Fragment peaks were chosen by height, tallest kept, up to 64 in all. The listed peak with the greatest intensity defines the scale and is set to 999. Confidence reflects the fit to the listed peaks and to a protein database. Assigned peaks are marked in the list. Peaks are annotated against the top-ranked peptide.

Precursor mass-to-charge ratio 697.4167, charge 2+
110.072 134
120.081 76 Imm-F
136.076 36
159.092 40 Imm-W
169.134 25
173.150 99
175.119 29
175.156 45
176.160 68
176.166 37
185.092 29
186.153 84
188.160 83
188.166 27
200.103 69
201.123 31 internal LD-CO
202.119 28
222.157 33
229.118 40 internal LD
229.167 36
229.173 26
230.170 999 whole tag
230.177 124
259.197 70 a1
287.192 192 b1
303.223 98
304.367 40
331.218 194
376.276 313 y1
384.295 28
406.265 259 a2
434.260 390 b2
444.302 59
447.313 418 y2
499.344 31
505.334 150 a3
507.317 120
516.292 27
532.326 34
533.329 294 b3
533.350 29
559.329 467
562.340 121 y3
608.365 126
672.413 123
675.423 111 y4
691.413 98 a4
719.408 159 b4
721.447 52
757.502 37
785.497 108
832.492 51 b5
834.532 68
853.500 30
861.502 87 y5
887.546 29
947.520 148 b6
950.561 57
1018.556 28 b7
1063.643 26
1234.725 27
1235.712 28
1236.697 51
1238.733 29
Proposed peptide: [TMT6plex]-GFVWLDAK[TMT6plex] (99%)
Mods: a TMT 6/10/11-plex tag on the N-terminus and a TMT 6/10/11-plex tag on K8; Chemical formula: C62[13C]8H106N12[15N]2O15; Monoisotopic mass: 1392.8171 Da; Explained intensity: 58%; Cleavages seen: 7 of 7; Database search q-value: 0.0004; From protein: Sodium/hydrogen exchanger 8 (SLC9A8, Q9Y2E8); Order not fixed by the main ion series: none
Likely co-fragmented peptide: [TMT6plex]-TLDLLTMK[TMT6plex], charge 2, m/z 696.93; its peaks: b2 444.302, y2 507.317, b3 559.329, y3 608.365, b4 672.413, y4 721.447, b5 785.497, y5 834.532

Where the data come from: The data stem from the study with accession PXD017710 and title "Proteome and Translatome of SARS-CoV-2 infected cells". Taxon: Homo sapiens. Sample conditions: run type: fraction series; material: cells; fraction: 7. Proteins were subjected to digestion with trypsin. Note that the data were acquired on Q Exactive HF with HCD fragmentation.